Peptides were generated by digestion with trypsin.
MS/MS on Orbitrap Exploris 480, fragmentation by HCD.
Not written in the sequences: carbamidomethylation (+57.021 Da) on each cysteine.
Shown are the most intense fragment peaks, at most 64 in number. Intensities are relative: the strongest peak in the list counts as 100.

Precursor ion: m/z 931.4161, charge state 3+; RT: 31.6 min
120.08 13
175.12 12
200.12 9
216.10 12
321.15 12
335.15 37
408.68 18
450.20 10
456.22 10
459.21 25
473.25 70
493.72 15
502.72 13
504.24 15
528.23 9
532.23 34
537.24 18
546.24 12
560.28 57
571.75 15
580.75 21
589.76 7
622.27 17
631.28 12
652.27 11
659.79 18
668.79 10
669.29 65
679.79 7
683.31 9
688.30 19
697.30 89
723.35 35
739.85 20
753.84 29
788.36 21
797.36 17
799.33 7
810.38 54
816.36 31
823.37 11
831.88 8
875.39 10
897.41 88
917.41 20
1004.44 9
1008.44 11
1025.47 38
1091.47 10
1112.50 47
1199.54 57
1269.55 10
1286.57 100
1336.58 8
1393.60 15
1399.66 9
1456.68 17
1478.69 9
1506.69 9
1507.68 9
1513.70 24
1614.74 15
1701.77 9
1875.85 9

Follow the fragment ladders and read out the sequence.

The neutral mass calculated from the precursor m/z 931.4161 and charge 3+ is 2791.226 Da.

Stepping through the y ions from the C-terminus, beginning from water plus a proton (19.018):
y1 175.12: +156.10 = R
y? 473.25: +298.13 = a stretch of undetermined residues
y? 560.28: +87.03 = S
y? 723.35: +163.07 = Y
y? 810.38: +87.03 = S
y? 897.41: +87.03 = S
y? 1025.47: +128.06 = Q
y? 1112.50: +87.03 = S
y? 1199.54: +87.04 = S
y? 1286.57: +87.03 = S
y? 1399.66: +113.09 = L/I
y? 1456.68: +57.02 = G
y? 1513.70: +57.02 = G
y? 1614.74: +101.04 = T
y? 1701.77: +87.03 = S
y? 1875.85: +174.08 = perhaps S + S
MH+ exceeds the last y ion by 916.38, corresponding to a stretch of undetermined residues

Take a proton (1.007) as the start and read the b series from the N-terminus:
b? 200.12: +199.11 = a gap consistent with A + K, or A + Q
b? 532.23: +332.11 = a stretch of undetermined residues
b? 669.29: +137.06 = H
b? 816.36: +147.07 = F
b? 917.41: +101.05 = T
b? 1004.44: +87.03 = S
b? 1091.47: +87.03 = S
b? 1336.58: +245.11 = a stretch of undetermined residues
b? 1393.60: +57.02 = G
b? 1506.69: +113.09 = L/I

What the steps support is <gap 199.11><gap 332.11>HFTSSSTGGLSSSQSSYS<gap 298.13>R; they leave the rest open. Leu and Ile weigh the same, so both are written L.

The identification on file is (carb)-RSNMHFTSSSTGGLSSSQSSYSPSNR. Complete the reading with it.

- (carb)-R: calculated 199.107, observed 199.11
- SNM: calculated 332.115, observed 332.11
- PSN: calculated 298.128, observed 298.13
The whole peptide comes to 2791.222 Da, against 2791.226 measured.

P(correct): 0.90
Fragment matches: 175.12 -> y1; 473.25 -> y4; 560.28 -> y5; 723.35 -> y6; 810.38 -> y7; 897.41 -> y8; 1025.47 -> y9; 1112.50 -> y10; 1199.54 -> y11; 1286.57 -> y12; 1399.66 -> y13; 1456.68 -> y14; 1513.70 -> y15; 1614.74 -> y16; 1701.77 -> y17; 1875.85 -> y19; 200.12 -> b1; 532.23 -> b4; 669.29 -> b5; 335.15 -> b5 2+; 816.36 -> b6; 408.68 -> b6 2+; 917.41 -> b7; 459.21 -> b7 2+; 1004.44 -> b8; 502.72 -> b8 2+; 1091.47 -> b9; 546.24 -> b9 2+; 589.76 -> b10 2+; 1336.58 -> b12; 668.79 -> b12 2+; 1393.60 -> b13; 697.30 -> b13 2+; 1506.69 -> b14; 753.84 -> b14 2+; 797.36 -> b15 2+; 456.22 -> y4-NH3; 1008.44 -> y9-NH3; 504.24 -> y9-H2O 2+; 1269.55 -> y12-NH3; 652.27 -> b5-NH3; 799.33 -> b6-NH3; 450.20 -> b7-H2O 2+; 493.72 -> b8-H2O 2+; 537.24 -> b9-H2O 2+; 580.75 -> b10-H2O 2+; 631.28 -> b11-H2O 2+; 659.79 -> b12-H2O 2+; 688.30 -> b13-H2O 2+; 788.36 -> b15-H2O 2+; 831.88 -> b16-H2O 2+; 875.39 -> b17-H2O 2+; 1478.69 -> a14; 216.10 -> internal SQ; 120.08 -> F immonium; 1507.68 -> b14 13C